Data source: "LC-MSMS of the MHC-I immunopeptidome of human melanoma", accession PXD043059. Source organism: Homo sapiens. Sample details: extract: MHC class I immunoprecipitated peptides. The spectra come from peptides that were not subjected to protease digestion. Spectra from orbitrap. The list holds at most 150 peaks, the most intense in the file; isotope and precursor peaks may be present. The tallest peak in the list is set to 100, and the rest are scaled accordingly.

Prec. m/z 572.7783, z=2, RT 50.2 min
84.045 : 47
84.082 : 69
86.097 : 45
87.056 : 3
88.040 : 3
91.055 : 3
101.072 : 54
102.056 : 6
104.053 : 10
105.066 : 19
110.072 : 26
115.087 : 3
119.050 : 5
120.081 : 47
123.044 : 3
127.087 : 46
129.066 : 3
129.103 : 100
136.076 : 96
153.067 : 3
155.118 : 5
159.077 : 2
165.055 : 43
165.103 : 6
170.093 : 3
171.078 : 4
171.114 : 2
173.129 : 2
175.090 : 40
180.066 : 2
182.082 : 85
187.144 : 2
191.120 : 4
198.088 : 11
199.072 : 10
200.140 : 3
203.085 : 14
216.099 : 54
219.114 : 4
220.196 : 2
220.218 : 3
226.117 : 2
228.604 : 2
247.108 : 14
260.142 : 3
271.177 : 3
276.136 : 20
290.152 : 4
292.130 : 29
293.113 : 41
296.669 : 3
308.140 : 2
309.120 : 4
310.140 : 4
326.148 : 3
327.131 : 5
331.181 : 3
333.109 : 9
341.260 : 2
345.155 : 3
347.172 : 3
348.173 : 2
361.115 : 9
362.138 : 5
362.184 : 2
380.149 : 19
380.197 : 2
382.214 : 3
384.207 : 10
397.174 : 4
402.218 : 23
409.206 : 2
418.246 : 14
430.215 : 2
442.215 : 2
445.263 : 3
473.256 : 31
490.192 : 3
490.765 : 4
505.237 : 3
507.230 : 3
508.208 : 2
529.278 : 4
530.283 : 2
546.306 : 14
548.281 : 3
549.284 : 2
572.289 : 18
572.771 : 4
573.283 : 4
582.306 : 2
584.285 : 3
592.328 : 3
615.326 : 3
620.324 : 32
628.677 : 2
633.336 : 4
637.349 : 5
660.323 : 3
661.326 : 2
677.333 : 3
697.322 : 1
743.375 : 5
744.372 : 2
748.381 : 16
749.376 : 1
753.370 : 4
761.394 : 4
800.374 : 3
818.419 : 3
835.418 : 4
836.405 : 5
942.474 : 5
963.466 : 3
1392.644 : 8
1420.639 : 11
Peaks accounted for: 136.08 (imm(Y)), 182.08 (y1), 84.08 (imm(K-NH3)), 101.07 (imm(Q)), 120.08 (imm(F)), 84.05 (imm(Q-NH3)), 293.11 (y2-NH3), 175.09 (a2), 620.32 (b6), 473.26 (b5), 292.13 (y2-H2O), 402.22 (b4), 380.15 (y3-NH3), 748.38 (b7), 203.09 (b2), 418.25 (internal KAAF), 104.05 (imm(M)), 384.21 (b4-H2O), 942.47 (y8), 835.42 (b8), 310.14 (y2), 397.17 (y3), 290.15 (internal AAF), 347.17 (internal AFQ), 271.18 (internal KAA), 331.18 (b3), 592.33 (a6), 963.47 (b9), 445.26 (a5), 508.21 (y4-NH3), 409.21 (b8-H2O 2+), 348.17 (internal AFQ iso1)
Suggested sequence: AMKAAFQSQY (0.99)
Elemental formula: C51H77N13O15S | Theoretical neutral mass: 1143.5383 Da | Intensity explained: 52% | Neutral mass: 1143.542 Da